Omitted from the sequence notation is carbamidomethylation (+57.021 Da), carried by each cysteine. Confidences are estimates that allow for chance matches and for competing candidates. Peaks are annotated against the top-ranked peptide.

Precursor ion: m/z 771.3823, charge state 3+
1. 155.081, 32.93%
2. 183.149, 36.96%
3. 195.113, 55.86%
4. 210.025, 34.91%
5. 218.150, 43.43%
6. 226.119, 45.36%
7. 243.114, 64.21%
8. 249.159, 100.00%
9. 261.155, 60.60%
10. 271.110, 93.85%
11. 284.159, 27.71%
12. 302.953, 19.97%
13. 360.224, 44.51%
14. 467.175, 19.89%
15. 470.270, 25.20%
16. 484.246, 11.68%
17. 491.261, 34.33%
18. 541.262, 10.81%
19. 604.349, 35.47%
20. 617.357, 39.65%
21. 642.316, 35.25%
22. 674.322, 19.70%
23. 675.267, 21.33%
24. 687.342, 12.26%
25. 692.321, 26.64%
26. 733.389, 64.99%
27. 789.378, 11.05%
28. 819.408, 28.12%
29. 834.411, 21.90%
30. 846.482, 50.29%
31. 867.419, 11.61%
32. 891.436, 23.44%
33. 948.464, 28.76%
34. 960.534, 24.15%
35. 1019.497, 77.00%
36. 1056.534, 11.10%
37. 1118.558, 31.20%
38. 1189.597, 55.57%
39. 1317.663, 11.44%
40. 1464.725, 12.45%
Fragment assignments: y4+ = 470.270, y6+ = 819.408, y7+ = 948.464, y8+ = 1019.497, y9+ = 1118.558, y10+ = 1189.597, y11+ = 1317.663, y12+ = 1464.725
Match: STQSTIMVFQAVAEYWSHVK
Match confidence: fairly confident
Competing matches: none close
PTMs: none
Elemental formula: C105H158N26O31S
Precursor mass error: -2.4 ppm
Cleavages seen: 8 of 19
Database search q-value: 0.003
Order not shown by the fragments: S1-V8, Y15-W16, S17-K20

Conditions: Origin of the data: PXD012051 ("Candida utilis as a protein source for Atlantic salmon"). This one is from Salmo salar. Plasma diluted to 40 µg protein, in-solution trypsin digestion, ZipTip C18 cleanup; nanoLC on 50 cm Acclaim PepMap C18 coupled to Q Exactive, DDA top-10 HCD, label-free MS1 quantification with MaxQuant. Sample conditions: material: blood plasma. Digest: trypsin. Spectrometer: Q Exactive.